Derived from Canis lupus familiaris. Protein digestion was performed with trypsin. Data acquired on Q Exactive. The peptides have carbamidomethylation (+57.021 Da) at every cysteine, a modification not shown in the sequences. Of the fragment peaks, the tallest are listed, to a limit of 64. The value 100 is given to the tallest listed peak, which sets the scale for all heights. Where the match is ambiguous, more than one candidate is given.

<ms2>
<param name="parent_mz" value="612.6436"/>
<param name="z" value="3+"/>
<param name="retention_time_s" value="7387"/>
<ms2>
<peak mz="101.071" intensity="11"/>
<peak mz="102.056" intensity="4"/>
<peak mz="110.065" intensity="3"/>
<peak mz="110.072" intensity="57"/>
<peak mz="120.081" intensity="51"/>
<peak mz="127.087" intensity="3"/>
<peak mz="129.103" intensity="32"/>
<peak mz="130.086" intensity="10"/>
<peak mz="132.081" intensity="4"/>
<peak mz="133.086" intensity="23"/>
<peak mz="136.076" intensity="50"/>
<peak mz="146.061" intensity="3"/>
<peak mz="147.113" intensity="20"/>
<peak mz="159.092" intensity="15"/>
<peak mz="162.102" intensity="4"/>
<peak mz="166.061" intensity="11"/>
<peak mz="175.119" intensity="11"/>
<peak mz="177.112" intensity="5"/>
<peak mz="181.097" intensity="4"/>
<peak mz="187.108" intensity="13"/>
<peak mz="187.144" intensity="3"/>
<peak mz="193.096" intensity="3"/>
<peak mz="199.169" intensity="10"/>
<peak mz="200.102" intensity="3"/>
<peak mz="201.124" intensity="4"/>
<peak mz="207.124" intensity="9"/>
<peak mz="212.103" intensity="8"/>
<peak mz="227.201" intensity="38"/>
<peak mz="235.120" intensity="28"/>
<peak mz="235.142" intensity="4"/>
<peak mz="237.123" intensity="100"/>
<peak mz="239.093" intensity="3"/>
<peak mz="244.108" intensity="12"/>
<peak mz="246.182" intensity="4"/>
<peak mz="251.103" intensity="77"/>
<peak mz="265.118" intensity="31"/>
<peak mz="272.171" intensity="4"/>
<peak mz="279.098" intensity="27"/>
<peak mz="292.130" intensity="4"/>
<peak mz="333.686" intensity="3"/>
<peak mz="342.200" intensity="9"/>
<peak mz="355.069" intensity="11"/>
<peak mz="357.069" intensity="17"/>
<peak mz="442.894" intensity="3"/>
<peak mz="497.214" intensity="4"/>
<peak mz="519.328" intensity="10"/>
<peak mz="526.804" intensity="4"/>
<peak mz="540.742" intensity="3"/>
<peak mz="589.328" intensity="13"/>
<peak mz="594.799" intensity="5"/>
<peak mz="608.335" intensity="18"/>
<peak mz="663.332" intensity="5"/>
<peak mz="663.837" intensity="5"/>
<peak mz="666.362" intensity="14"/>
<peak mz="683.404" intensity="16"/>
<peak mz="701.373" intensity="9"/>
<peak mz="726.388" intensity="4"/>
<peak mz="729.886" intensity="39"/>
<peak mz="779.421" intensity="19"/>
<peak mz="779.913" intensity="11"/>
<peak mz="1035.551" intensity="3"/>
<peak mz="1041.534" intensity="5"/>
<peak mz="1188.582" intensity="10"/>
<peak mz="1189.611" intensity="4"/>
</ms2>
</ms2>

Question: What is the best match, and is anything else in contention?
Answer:
  DYVGWYQQLPGTRPR | 99%

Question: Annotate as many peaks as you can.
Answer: 251.103 a2, 136.076 imm. Y, 729.886 y12++, 279.098 b2, 779.421 y13++, 608.335 y10++, 683.404 y6, 159.092 imm. W, 175.119 y1, 101.071 imm. Q, 342.200 y6++, 701.373 y11++, 526.804 y9++, 272.171 y2, 333.686 y6-NH3++

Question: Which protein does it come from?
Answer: Ig-like domain-containing protein (A0A8C0NZZ3), residues 87 to 101; it is shared, with other genes numbering 5.

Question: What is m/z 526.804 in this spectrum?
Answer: m/z 526.804 is labelled y9++, which refers to the last 9 residues (QQLPGTRPR), charge 2+.

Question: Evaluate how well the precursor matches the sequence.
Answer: With a calculated m/z of 612.6444, the error comes to -1.4 ppm.